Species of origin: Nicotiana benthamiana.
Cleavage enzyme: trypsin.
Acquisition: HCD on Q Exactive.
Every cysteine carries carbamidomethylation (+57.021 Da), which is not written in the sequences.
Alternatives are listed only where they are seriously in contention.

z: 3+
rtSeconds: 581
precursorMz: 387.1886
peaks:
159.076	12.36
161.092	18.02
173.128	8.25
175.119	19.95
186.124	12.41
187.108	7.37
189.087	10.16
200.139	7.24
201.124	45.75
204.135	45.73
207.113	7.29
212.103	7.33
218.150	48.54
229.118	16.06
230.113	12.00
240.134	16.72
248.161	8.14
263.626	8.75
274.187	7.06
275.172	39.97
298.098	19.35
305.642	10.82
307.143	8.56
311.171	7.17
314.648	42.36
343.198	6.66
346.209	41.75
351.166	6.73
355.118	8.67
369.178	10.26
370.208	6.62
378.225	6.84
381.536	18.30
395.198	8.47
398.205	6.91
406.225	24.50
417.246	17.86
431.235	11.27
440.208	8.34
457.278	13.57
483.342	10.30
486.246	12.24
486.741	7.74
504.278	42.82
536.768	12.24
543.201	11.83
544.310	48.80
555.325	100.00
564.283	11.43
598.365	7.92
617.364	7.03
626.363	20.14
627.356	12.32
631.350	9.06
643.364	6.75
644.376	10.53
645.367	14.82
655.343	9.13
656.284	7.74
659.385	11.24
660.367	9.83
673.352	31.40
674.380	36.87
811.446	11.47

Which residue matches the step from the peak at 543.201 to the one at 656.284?
The distance between the peaks is 113.083, which fits the residue mass of leucine or isoleucine (L/I), 113.084.

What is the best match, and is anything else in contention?
STCHGISAAAGK
P(correct): 0.99
Other possibilities: none

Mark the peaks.
y2+	204.135
y6+	504.278
y4+	346.209
y3+	275.172
y8+	674.380
y9++	406.225
a2+	161.092
y5+	417.246
y2-H2O+	186.124
y10++	486.246
y11++	536.768
internal SAA	230.113
b5+	543.201
y9+	811.446
b2+	189.087
internal CHG	355.118
b6+	656.284
y2-NH3+	187.108
internal SAA-H2O	212.103
y7+	617.364
internal ISAA	343.198

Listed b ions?
b2, b5 and b6.

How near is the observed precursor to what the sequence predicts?
The theoretical m/z is 387.1890, which gives an error of -1.0 ppm.

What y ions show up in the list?
y2, y3, y4, y5, y6, y7, y8, y9, y10 and y11.